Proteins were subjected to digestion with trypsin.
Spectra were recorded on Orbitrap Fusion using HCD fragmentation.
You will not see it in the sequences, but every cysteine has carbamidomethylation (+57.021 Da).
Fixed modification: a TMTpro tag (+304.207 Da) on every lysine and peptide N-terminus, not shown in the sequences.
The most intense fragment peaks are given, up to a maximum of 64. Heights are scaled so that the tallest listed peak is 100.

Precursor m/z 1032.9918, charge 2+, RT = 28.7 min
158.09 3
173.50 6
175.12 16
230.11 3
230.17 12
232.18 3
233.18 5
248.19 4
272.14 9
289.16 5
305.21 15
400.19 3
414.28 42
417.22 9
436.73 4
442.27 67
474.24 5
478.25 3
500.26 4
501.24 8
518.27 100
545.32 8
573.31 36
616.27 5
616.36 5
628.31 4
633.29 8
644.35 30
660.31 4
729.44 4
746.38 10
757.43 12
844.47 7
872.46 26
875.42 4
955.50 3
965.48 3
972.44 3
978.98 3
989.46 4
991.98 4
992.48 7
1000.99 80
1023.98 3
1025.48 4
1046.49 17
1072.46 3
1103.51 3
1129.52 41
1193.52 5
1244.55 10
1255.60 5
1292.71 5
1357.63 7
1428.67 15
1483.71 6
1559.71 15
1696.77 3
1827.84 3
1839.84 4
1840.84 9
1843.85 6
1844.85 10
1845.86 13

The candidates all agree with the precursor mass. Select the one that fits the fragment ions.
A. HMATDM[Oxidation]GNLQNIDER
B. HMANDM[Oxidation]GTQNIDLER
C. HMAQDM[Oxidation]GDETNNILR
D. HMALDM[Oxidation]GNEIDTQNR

D - HMALDM[Oxidation]GNEIDTQNR. Matches among the b and y ions: 4 for A, 4 for B, 4 for C and 16 for D.

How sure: 0.99
Explained peaks:
ion	m/z
y1-NH3	158.09
y1	175.12
internal TQ	230.11
y2-NH3	272.14
y2	289.16
cleaved tag	305.21
y3-NH3	400.19
a1	414.28
y3	417.22
b1	442.27
y4-H2O	500.26
y4-NH3	501.24
y4	518.27
a2	545.32
b2	573.31
y5-NH3	616.27
a3	616.36
y5	633.29
b3	644.35
b9^2+	660.31
a4	729.44
y6	746.38
b4	757.43
a5	844.47
b5	872.46
y7	875.42
b6-CH4SO	955.50
y8-NH3	972.44
y8	989.46
prec-CH4SO^2+	1000.99
prec-H2O^2+	1023.98
y9	1046.49
y10-CH4SO	1129.52
y10	1193.52
y11-CH4SO	1244.55
b9-CH4SO	1255.60
y12-CH4SO	1357.63
y13-CH4SO	1428.67
b11-CH4SO	1483.71
y14-CH4SO	1559.71